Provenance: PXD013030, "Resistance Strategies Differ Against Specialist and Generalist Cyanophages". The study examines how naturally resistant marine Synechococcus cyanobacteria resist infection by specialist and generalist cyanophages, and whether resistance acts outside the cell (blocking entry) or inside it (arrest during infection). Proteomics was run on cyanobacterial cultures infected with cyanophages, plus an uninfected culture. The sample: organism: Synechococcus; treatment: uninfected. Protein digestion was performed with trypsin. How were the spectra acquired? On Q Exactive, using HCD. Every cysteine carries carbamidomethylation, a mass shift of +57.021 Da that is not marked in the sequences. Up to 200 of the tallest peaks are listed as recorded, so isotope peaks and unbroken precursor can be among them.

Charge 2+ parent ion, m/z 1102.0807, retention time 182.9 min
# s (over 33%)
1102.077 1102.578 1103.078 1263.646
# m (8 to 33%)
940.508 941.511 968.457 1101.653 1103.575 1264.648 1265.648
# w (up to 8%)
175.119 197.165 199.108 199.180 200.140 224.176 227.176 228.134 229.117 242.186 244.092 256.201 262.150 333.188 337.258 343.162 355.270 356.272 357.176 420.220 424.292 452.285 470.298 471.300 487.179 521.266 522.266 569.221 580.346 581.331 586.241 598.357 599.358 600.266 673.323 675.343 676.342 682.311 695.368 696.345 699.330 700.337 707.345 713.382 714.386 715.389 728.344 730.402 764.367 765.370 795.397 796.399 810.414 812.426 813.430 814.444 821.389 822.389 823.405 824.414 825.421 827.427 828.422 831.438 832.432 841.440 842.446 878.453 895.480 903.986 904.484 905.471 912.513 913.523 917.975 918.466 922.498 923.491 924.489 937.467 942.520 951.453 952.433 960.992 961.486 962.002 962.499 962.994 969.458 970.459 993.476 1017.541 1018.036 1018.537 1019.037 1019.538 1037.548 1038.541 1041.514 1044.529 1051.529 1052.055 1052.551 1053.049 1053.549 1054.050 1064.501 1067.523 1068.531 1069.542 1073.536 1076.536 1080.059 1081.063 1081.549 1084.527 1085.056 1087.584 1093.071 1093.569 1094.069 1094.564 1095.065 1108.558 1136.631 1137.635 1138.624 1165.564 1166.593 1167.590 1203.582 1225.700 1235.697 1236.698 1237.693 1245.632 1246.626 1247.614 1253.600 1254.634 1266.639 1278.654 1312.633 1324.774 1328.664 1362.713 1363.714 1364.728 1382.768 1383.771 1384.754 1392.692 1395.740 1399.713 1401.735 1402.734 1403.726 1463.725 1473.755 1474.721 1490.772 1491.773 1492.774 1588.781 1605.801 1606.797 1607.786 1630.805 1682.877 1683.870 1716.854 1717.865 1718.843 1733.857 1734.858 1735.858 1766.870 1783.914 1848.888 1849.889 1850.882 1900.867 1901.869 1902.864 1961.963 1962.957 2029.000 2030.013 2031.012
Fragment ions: 175.119 y1 +R, 262.150 y2 +S, 333.188 y3 +A, 420.220 y4 +S, 521.266 y5 +T, 707.345 y6 +W, 764.367 y7 +G, 821.389 y8 +G, 968.457 y9 +F, 1067.523 y10 +V, 1166.593 y11 +V, 1263.646 y12 +P, 1362.713 y13 +V, 1490.772 y14 +Q, 1605.801 y15 +D, 1733.857 y16 +Q, 1848.888 y17 +D, 1961.963 y18 +I, 242.186 b2 +KL, 355.270 b3 +I, 470.298 b4 +D, 598.357 b5 +Q, 713.382 b6 +D, 841.440 b7 +Q, 940.508 b8 +V, 1136.631 b10 +PV, 1235.697 b11 +V, 1382.768 b12 +F, 1682.877 b15 +GGW, 1245.632 y12-H2O, 1246.626 y12-NH3, 1473.755 y14-NH3, 1588.781 y15-NH3, 224.176 b2-H2O, 337.258 b3-H2O, 452.285 b4-H2O, 580.346 b5-H2O, 581.331 b5-NH3, 695.368 b6-H2O, 824.414 b7-NH3, 922.498 b8-H2O, 912.513 a8, 1093.071 precursor-H2O^2+, 1093.569 precursor-NH3^2+, 1102.077 precursor^2+, 199.180 int LI-CO, 200.140 int QV-CO, 227.176 int LI, 228.134 int QV, 229.117 int ID, 244.092 int DQ, 343.162 int DQV, 357.176 int IDQ, 487.179 int DQDQ, 356.272 b3 13C, 471.300 b4 13C, 522.266 y5 13C, 599.358 b5 13C, 714.386 b6 13C, 715.389 b6 13C2, 765.370 y7 13C, 822.389 y8 13C, 825.421 b7-NH3 13C, 842.446 b7 13C, 913.523 a8 13C, 941.511 b8 13C, 942.520 b8 13C2, 969.458 y9 13C, 970.459 y9 13C2, 1068.531 y10 13C, 1069.542 y10 13C2, 1094.069 precursor-NH3^2+ 13C, 1094.564 precursor-NH3^2+ 13C2, 1095.065 precursor-NH3^2+ 13C3, 1102.578 precursor^2+ 13C, 1103.078 precursor^2+ 13C2, 1103.575 precursor^2+ 13C3, 1137.635 b10 13C, 1167.590 y11 13C, 1236.698 b11 13C, 1237.693 b11 13C2, 1264.648 y12 13C, 1265.648 y12 13C2, 1363.714 y13 13C, 1364.728 y13 13C2, 1383.771 b12 13C, 1491.773 y14 13C, 1492.774 y14 13C2, 1606.797 y15 13C, 1607.786 y15 13C2, 1683.870 b15 13C, 1734.858 y16 13C, 1735.858 y16 13C2, 1849.889 y17 13C, 1850.882 y17 13C2, 1962.957 y18 13C
Peptide call: KLIDQDQVPVVFGGWTSASR, secure, 99%
Modified residues: none
Elemental formula: C99H155N27O30
Calculated monoisotopic mass: 2202.1433 Da
Share of listed intensity explained: 86%
Bond coverage: 18 of 19
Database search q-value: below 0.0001
Stretches of unproven order: K1-L2